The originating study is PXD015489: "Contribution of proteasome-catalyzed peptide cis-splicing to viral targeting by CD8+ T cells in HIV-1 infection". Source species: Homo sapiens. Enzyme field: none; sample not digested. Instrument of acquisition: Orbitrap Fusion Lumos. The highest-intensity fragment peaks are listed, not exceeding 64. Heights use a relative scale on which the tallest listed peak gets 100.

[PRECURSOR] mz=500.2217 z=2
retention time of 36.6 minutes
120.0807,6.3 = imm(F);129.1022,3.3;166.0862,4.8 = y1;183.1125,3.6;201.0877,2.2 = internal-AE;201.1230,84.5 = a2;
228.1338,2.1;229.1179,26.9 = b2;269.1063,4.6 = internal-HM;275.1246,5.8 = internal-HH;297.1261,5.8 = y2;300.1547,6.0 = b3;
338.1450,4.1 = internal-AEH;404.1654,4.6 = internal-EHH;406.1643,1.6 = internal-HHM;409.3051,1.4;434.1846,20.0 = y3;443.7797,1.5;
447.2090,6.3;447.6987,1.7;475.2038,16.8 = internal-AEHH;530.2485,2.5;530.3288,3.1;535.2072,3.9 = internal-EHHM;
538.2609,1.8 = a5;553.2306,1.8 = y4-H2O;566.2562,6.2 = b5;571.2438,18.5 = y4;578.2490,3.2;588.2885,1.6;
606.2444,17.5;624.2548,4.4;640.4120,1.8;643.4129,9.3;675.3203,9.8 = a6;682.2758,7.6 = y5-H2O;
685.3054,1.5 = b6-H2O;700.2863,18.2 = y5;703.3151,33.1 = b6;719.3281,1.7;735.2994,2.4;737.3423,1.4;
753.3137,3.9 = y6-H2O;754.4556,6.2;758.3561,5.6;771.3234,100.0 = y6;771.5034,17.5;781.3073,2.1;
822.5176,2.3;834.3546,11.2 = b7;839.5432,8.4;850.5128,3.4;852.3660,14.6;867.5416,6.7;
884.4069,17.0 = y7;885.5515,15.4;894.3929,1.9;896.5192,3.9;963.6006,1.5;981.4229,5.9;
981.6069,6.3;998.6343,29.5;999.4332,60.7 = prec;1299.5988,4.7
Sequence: DLAEHHMF
How sure: 0.99
Modified residues: none
Protein match: WD repeat-containing protein 18 (WDR18, Q9BV38)
Neutral mass: 998.429 Da
Residues whose order the peaks leave open: none